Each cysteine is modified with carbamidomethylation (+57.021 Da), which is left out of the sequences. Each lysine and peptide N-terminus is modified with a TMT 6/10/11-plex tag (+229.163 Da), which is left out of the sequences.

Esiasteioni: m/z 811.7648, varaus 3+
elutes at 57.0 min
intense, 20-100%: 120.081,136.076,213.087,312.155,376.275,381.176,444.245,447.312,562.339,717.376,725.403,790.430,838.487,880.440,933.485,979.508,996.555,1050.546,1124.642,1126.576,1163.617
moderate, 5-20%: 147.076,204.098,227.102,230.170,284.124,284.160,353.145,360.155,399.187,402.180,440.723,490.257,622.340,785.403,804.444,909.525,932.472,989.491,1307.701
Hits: {"PDGAFYVFPDVSALYDAK": 0.99}
Modifications: only the fixed ones; Chemical formula: C110[13C]8H171N21[15N]2O32; Calculated mass: 2432.2670 Da; Mass error: +2.3 ppm; Explained intensity: 67%; Bond coverage: 11 of 17; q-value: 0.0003; Organism: Oceanidesulfovibrio marinus; Observed mass: 2432.273 Da
Assignments:
mz,ion
376.275,y(1) +K
447.312,y(2) +A
562.339,y(3) +D
725.403,y(4) +Y
838.487,y(5) +L
909.525,y(6) +A
996.555,y(7) +S
1307.701,y(10) +PDV
717.376,b(5)
880.440,b(6) +Y
979.508,b(7) +V
1126.576,b(8) +F
213.087,internal-PD
312.155,internal-PDV
360.155,internal-FPD
399.187,internal-PDVS
120.081,imm. F
136.076,imm. Y
230.170,cleaved tag

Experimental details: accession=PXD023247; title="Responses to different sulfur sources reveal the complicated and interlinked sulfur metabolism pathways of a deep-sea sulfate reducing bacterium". Organism of origin: Oceanidesulfovibrio marinus. The sample: run type: fraction series; strain: CS1; material: cells. Proteins were proteolysed with trypsin. Setup: Q Exactive Plus, HCD.